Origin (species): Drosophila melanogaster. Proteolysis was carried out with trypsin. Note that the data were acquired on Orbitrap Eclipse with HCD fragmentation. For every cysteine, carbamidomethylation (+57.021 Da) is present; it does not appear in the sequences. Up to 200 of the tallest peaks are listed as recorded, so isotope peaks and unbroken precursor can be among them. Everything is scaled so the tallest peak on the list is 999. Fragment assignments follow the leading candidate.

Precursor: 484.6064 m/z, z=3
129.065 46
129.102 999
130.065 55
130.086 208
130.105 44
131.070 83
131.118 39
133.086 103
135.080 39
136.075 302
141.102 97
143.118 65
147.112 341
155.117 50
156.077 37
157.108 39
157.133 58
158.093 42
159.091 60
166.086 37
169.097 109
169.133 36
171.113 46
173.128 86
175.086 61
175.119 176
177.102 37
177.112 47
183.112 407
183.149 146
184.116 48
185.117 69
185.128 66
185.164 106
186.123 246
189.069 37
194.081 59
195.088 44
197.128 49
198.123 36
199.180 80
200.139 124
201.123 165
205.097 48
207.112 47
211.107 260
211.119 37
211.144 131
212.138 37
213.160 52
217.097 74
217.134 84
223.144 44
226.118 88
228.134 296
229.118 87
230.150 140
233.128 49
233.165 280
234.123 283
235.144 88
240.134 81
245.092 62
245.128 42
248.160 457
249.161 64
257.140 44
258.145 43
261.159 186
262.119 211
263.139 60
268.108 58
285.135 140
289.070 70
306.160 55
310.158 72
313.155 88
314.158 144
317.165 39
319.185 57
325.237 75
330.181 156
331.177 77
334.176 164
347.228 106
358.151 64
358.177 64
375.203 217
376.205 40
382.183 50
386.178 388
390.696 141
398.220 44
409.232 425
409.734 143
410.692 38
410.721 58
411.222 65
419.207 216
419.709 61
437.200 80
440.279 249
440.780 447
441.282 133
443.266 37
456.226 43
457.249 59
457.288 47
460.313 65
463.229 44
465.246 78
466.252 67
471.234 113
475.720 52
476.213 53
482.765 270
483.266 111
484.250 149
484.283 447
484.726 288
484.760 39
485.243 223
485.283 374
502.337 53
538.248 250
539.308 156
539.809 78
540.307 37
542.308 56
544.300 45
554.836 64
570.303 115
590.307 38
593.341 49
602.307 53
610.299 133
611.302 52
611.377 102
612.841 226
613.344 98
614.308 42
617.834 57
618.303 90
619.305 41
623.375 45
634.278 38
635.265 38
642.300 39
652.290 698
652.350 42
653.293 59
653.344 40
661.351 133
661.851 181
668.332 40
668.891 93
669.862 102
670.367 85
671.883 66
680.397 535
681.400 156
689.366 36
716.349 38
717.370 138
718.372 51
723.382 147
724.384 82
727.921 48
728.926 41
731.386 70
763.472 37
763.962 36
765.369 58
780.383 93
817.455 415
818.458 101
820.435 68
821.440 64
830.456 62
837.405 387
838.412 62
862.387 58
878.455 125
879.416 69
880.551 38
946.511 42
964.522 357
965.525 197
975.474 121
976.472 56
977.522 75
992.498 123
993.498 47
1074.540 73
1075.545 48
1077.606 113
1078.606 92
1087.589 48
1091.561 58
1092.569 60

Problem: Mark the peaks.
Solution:
147.112  y1 +K
248.160  y2 +T
347.228  y3 +V
460.313  y4 +L
623.375  y5 +Y
680.397  y6 +G
817.455  y7 +H
409.232  y7 2+
964.522  y8 +F
482.765  y8 2+
1077.606  y9 +L
539.308  y9 2+
612.841  y10 2+ +F
669.862  y11 2+ +N
228.134  b2 +LN
375.203  b3 +F
992.498  b8
129.102  y1-H2O
130.086  y1-NH3
230.150  y2-H2O
946.511  y8-H2O
661.351  y11-NH3 2+
211.107  b2-NH3
358.177  b3-NH3
975.474  b8-NH3
200.139  a2
334.176  int(GYL)
358.151  int(HGY)
398.220  int(LFH)
471.234  int(HGYL)
136.075  imm Y
130.105  y1-H2O isotope
249.161  y2 isotope
376.205  b3 isotope
409.734  y7 2+ isotope
483.266  y8 2+ isotope
539.809  y9 2+ isotope
540.307  y9 2+ 2nd isotope
613.344  y10 2+ isotope
661.851  y11-NH3 2+ isotope
670.367  y11 2+ isotope
681.400  y6 isotope
818.458  y7 isotope
965.525  y8 isotope
976.472  b8-NH3 isotope
993.498  b8 isotope
1078.606  y9 isotope

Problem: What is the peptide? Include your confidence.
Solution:
* LNFLFHGYLVTK (0.99)

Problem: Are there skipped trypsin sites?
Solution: None present.

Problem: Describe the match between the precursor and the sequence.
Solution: Calculation gives m/z 484.6064, hence an error of +0.1 ppm.

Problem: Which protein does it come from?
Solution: RE10908p (Dmel\CG8613, Q5BIA9), residues 290 to 301 (not unique: other genes encoding it, 1).